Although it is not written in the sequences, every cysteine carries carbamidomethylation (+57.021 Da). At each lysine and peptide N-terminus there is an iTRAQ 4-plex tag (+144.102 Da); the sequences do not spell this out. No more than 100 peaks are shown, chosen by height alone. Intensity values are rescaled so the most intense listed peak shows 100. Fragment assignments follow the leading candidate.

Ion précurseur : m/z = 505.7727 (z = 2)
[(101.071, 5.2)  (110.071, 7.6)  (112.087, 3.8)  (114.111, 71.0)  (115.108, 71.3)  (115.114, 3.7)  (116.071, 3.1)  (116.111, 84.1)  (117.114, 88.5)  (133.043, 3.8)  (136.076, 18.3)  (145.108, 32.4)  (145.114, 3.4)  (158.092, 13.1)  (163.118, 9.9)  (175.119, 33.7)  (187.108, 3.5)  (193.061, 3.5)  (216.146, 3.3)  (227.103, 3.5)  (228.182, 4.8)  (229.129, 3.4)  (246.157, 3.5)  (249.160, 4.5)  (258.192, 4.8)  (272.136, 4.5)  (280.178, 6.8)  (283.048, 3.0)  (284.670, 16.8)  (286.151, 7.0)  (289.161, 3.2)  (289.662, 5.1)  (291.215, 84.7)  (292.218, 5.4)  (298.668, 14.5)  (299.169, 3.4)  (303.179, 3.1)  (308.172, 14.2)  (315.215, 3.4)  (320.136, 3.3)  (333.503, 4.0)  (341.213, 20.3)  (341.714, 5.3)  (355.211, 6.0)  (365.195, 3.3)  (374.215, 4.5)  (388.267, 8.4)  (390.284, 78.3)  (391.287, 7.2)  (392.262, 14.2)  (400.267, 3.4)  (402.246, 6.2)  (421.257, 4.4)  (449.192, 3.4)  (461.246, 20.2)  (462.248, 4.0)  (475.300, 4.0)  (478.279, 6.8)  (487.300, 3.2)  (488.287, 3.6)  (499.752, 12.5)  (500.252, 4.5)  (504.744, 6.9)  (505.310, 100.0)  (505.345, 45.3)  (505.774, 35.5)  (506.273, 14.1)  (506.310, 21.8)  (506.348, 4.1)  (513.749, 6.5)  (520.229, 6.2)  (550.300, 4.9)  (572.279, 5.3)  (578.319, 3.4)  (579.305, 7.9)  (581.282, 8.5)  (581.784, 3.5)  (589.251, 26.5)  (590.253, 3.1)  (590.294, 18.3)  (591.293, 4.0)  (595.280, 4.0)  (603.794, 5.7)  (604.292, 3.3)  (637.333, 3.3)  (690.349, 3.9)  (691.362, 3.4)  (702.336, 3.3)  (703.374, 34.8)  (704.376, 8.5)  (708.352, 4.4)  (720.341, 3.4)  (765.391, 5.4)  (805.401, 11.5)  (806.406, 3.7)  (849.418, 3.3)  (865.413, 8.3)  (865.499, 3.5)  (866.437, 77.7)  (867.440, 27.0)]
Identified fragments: 175.12: y1 +R, 246.16: y2 +A, 303.18: y3 +G, 374.22: y4 +A, 461.25: y5 +S, 590.29: y6 +E, 703.37: y7 +I, 308.17: b1 +Y, 421.26: b2 +I, 550.30: b3 +E, 637.33: b4 +S, 765.39: b6 +AG, 158.09: y1-17, 229.13: y2-17, 286.15: y3-17, 572.28: y6-18, 280.18: a1, 505.77: precursor^2+, 112.09: R-17 immonium, 136.08: Y immonium, 145.11: tag ion, 114.11: reporter ion, 115.11: reporter ion, 115.11: reporter ion, 116.11: reporter ion, 117.11: reporter ion, 462.25: y5 isotope, 506.27: precursor^2+ isotope, 591.29: y6 isotope, 704.38: y7 isotope
Proposed sequence: YIESAGAR
Confidence: 99%
Mods: only the fixed ones
Theoretical neutral mass: 1009.5314 Da
Matched intensity: 43%
Bond coverage: 7 of 7
Observed mass: 1009.531 Da
Order not shown by the fragments: none

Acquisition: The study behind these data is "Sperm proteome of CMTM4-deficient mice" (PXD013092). The sample was obtained from Mus musculus. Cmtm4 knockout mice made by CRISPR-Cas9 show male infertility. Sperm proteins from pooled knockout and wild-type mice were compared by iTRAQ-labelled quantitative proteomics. Recorded for this sample: material: sperm; itraq mix: Cmtm4 knockout and wild type. For digestion, trypsin was used. The measurements were made on Q Exactive.